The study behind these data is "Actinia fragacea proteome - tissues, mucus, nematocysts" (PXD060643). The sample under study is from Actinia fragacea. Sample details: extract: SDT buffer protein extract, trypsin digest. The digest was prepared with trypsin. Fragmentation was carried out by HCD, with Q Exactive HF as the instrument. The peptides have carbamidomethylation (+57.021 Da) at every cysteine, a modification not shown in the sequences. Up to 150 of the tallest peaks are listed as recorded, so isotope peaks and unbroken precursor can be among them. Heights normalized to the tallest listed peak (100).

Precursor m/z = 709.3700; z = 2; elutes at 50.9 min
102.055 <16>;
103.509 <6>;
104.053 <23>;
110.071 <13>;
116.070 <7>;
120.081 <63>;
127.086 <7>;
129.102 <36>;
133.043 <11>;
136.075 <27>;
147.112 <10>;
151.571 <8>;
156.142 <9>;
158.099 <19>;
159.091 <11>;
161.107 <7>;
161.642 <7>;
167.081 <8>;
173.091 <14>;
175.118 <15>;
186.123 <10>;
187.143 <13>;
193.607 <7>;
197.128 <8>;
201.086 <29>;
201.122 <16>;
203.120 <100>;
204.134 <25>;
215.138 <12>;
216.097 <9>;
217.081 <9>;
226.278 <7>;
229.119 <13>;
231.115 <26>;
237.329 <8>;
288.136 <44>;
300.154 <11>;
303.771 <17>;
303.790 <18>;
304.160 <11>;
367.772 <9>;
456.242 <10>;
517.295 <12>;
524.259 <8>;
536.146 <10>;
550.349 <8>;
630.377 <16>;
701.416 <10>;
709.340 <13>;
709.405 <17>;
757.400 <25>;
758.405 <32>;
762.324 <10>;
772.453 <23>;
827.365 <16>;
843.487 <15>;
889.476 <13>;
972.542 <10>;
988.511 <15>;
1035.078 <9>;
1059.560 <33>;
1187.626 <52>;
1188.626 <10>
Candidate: MVGASEAAAIEAIGK 99%
Mods: none
Calculated monoisotopic mass: 1416.7283 Da
Mass error: -2.0 ppm
Explained intensity: 43%
From protein: Flotillin-2a-like (LOC116288931, A0A6P8H8U5)
Location: 321-335
Order not fixed by the main ion series: M1-V2, S5-E6, E11-I13
Fragment ions:
- 203.120: a(2)+
- 1187.626: y(13)+
- 288.136: b(3)+
- 129.102: y(1)-H2O+
- 1059.560: y(11)+
- 231.115: b(2)+
- 204.134: y(2)+
- 104.053: imm(M)
- 772.453: y(8)+
- 102.055: imm(E)
- 630.377: y(6)+
- 843.487: y(9)+
- 517.295: y(5)+
- 186.123: y(2)-H2O+
- 147.112: y(1)+
- 701.416: y(7)+
- 1188.626: y(13)+ isotope
- 216.097: int GAS